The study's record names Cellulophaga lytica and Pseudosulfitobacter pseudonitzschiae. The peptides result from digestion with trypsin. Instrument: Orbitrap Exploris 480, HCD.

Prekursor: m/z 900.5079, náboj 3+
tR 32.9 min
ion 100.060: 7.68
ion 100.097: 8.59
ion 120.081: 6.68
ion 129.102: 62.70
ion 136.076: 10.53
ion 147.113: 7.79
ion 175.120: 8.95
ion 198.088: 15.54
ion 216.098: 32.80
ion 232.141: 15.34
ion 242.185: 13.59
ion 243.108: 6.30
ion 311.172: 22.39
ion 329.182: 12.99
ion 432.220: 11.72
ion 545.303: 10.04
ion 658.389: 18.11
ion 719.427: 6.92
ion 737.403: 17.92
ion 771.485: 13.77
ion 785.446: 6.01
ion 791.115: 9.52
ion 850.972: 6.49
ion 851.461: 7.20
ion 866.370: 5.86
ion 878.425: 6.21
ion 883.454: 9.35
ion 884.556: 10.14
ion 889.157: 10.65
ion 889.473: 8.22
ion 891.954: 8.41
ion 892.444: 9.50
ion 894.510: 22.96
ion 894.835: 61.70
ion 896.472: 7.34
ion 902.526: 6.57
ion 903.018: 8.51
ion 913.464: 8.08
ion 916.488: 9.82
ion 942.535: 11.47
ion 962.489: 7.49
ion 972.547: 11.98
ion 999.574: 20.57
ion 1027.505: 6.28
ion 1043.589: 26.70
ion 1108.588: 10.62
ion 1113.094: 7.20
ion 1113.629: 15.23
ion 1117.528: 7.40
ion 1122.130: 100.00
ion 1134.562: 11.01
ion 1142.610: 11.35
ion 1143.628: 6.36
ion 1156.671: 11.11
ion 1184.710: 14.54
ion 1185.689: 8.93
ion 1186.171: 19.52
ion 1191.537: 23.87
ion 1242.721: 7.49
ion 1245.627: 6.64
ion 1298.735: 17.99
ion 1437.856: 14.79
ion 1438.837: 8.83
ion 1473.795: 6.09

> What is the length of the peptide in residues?
The peptide is 24 residues long.

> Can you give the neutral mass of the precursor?
The m/z less the proton mass (1.00728), all multiplied by 3, is 2698.502 Da.

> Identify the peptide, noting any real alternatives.
NTIKPQVDKYTINGKDIILLAEGR
P(correct): 99%

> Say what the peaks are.
136.076	immonium Y
175.120	y1
198.088	b2-H2O
216.098	b2
232.141	y2
242.185	internal IK
311.172	b3-H2O
329.182	b3
432.220	y4
545.303	y5
658.389	y6
771.485	y7
791.115	y21^3+
850.972	b15^2+
884.556	y8
894.510	prec-H2O^3+
894.835	prec-NH3^3+
896.472	b8
902.526	y16^2+
999.574	y9
1113.629	y20-NH3^2+
1122.130	y20^2+
1184.710	y11
1186.171	y21^2+
1242.721	y22^2+
1298.735	y12